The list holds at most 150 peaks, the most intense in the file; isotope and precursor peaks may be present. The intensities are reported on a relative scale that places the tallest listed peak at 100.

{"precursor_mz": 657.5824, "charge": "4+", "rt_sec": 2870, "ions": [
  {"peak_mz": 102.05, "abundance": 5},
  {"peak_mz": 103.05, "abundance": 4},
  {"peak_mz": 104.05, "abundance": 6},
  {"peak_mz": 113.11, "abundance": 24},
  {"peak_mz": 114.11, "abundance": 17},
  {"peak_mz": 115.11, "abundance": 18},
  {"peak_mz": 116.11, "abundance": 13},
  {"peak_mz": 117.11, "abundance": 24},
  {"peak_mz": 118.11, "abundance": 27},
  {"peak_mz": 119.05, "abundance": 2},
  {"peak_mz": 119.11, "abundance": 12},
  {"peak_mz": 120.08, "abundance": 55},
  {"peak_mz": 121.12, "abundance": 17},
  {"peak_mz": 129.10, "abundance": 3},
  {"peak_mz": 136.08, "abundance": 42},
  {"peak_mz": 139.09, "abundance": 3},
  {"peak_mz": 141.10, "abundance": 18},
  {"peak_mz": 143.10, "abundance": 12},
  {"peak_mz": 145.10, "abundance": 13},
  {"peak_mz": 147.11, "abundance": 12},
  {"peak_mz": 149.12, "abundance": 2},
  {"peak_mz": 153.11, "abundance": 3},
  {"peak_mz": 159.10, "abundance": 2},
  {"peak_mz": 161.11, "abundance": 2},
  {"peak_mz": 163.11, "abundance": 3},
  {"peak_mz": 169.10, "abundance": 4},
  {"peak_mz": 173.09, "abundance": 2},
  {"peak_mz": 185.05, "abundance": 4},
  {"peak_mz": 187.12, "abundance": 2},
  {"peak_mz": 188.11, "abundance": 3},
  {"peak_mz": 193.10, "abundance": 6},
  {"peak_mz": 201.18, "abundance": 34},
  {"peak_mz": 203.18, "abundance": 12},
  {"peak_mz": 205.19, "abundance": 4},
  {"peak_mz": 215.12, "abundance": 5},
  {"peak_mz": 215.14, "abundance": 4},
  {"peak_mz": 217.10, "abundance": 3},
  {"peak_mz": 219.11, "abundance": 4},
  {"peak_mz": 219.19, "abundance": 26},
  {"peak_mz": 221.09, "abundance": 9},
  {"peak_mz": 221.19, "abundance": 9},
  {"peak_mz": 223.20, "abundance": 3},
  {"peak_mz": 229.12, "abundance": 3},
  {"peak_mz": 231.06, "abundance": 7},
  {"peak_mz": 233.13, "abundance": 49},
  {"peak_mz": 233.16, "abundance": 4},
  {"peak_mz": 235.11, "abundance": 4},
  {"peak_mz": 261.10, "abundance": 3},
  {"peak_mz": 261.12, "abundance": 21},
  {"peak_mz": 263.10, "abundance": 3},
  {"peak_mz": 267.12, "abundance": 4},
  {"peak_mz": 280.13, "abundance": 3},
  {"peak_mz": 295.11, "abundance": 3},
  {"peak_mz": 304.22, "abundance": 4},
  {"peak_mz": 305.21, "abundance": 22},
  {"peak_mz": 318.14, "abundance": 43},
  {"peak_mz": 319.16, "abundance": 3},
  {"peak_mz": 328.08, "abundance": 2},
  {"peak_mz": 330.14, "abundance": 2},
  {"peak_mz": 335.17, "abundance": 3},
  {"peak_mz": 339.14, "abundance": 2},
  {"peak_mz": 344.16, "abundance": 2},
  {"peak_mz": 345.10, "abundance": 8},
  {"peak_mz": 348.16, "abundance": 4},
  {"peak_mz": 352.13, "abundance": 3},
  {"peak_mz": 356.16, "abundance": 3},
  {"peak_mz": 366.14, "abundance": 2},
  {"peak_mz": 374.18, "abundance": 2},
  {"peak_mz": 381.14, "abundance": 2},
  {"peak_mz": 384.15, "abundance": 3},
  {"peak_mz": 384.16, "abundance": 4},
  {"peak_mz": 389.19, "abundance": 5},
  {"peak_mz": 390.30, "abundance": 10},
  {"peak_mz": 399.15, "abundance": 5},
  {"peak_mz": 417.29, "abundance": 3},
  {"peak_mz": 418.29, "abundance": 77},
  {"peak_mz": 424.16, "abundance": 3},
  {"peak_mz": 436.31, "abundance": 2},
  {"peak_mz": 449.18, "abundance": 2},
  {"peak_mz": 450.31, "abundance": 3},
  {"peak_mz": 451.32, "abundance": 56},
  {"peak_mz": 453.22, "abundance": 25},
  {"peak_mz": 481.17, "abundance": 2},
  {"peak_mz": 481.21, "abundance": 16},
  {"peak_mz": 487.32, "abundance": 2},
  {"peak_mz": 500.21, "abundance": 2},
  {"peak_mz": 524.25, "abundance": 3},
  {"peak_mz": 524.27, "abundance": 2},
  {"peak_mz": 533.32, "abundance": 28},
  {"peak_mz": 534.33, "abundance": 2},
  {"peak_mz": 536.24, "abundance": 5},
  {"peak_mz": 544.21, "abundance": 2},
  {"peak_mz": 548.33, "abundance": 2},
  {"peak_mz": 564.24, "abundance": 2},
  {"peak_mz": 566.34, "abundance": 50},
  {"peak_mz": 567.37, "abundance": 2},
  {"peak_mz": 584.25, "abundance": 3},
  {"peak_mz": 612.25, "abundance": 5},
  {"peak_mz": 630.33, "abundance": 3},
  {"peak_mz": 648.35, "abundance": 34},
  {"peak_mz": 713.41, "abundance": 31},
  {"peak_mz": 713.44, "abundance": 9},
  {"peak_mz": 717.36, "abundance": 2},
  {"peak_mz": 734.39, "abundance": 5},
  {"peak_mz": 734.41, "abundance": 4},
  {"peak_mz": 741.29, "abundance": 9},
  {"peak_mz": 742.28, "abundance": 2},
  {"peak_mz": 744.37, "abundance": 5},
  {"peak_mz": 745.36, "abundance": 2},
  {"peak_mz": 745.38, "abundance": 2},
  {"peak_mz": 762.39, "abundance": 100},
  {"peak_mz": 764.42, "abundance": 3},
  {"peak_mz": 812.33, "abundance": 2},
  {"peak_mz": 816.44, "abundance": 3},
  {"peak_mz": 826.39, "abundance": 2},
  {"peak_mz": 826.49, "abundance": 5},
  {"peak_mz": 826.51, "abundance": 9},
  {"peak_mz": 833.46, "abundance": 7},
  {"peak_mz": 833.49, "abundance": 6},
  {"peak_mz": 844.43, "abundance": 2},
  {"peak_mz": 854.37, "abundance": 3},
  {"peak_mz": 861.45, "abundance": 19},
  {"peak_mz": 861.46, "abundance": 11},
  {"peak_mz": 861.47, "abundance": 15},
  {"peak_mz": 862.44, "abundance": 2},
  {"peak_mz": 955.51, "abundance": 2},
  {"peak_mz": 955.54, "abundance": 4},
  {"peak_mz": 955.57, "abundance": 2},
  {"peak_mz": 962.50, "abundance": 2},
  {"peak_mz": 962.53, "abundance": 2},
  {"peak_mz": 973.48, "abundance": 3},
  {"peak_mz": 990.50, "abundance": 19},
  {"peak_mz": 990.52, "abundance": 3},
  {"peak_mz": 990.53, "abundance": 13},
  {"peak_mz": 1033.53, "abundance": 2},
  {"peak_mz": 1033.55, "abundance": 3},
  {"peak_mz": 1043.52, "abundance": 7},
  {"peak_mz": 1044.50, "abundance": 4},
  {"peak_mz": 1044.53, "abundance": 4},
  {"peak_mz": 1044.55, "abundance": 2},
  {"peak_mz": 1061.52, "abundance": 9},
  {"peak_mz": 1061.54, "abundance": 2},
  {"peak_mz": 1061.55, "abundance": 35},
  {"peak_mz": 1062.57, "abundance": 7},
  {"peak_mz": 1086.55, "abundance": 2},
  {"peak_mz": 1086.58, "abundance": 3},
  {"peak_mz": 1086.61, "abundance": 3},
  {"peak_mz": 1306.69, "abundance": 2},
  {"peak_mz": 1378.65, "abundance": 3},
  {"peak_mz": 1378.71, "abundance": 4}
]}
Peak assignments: immonium E 102.05; immonium M 104.05; tag reporter 113.11; tag reporter 114.11; tag reporter 115.11; tag reporter 116.11; tag reporter 117.11; tag reporter 118.11; tag reporter 119.11; tag reporter 121.12; immonium Y 136.08; internal AP 169.10; internal YG-CO 193.10; internal YG 221.09; internal VE 229.12; internal N[+0.9840]D 231.06; internal PY-CO 233.13; internal FD-CO 235.11; internal PY 261.12; internal FD 263.10; internal YM-CO 267.12; internal YM 295.11; cleaved tag 305.21; internal PYG 318.14; internal N[+0.9840]DN 345.10; internal GYM 352.13; a1 390.30; b1 418.29; y1 451.32; internal GYME 481.17; internal PYGY 481.21; b2 533.32; y2-H2O 548.33; y2 566.34; internal PYGYM 612.25; b3-H2O 630.33; b3 648.35; y3 713.41; internal PYGYME 741.29; b4-H2O 744.37; b4-NH3 745.36; b4-H2O M+1 745.38; b4 762.39; y4 826.49; b5-NH3 844.43; b5 861.46; y5 955.54; b6-NH3 973.48; b6 990.50; b7-H2O 1043.52; b7-NH3 1044.50; b7-H2O M+1 1044.53; b7 1061.55; y6 1086.58; b10 1378.65
Leading candidate: [+304.2054]-IN[+0.9840]DNVEAPYGYMELFDK[+304.2054]
Posterior probability: 0.99
Calculated mass: 2626.3086 Da
Mass error: -3.1 ppm
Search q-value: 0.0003
Neutral mass: 2626.300 Da
Order not shown by the fragments: P8-G10

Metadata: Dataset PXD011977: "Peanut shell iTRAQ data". Species: Arachis hypogaea. The proteins had been digested by trypsin. Analysis was carried out on TripleTOF 5600.